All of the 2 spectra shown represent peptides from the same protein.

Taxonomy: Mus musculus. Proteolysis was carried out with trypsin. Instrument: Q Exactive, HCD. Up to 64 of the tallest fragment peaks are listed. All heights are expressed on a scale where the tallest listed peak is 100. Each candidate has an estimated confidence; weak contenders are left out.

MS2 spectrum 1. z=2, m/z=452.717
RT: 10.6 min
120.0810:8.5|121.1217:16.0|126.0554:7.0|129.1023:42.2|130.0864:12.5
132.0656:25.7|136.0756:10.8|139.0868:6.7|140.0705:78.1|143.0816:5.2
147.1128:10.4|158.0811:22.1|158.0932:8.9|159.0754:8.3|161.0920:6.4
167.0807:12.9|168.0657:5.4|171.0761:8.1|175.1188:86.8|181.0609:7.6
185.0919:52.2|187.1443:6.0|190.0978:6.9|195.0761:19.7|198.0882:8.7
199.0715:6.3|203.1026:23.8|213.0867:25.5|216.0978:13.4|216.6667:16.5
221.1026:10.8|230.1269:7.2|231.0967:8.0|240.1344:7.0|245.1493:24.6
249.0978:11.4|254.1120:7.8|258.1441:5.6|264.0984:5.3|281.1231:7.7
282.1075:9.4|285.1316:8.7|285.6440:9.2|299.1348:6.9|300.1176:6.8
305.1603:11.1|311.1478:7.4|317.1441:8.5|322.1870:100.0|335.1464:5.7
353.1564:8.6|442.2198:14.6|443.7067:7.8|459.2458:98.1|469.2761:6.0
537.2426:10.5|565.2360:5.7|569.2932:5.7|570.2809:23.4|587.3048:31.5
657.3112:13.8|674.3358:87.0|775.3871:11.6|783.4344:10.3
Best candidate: ETSQHFR (secure, 99%)
Assignments:
120.0810,imm(F)
158.0932,y1-NH3
175.1188,y1
198.0882,int. SQ-H2O
203.1026,a2
213.0867,b2-H2O
216.0978,int. SQ
231.0967,b2
285.1316,int. HF
285.6440,y4-NH3^2+
299.1348,int. TSQ-H2O
300.1176,b3-H2O
305.1603,y2-NH3
317.1441,int. TSQ
322.1870,y2
335.1464,int. SQH-H2O
353.1564,int. SQH
442.2198,y3-NH3
443.7067,precursor-H2O^2+
459.2458,y3
565.2360,b5-H2O
569.2932,y4-H2O
570.2809,y4-NH3
587.3048,y4
657.3112,y5-NH3
674.3358,y5
775.3871,y6

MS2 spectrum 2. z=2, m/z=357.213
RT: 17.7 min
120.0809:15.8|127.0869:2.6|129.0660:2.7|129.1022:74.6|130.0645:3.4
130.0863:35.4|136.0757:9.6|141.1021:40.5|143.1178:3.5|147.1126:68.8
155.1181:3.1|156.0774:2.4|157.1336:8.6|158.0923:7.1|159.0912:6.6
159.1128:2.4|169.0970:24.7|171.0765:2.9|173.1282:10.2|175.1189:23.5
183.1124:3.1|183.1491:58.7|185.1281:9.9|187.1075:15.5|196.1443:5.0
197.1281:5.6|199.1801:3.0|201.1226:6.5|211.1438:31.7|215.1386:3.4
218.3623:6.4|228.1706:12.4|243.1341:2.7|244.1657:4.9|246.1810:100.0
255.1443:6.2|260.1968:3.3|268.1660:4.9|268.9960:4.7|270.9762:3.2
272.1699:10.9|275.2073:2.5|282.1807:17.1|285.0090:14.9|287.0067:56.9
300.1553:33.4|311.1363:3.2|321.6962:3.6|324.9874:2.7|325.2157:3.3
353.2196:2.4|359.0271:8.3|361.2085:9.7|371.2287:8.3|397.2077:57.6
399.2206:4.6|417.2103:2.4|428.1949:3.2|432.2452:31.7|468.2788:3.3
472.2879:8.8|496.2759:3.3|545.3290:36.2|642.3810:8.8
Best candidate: APLADVK (secure, 99%)
Assignments:
129.1022,y1-H2O
130.0863,y1-NH3
141.1021,a2
147.1126,y1
169.0970,b2
228.1706,y2-H2O
246.1810,y2
282.1807,b3
300.1553,int. LAD
321.6962,y6^2+
353.2196,b4
361.2085,y3
397.2077,int. PLAD
399.2206,int. LADV
432.2452,y4
496.2759,int. PLADV
545.3290,y5
642.3810,y6

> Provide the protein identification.
Lamina-associated polypeptide 2, isoforms beta/delta/epsilon/gamma (Tmpo, Q61029).

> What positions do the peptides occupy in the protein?
ETSQHFR (262-268), APLADVK (394-400).

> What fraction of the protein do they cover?
14 of 452 residues (3%).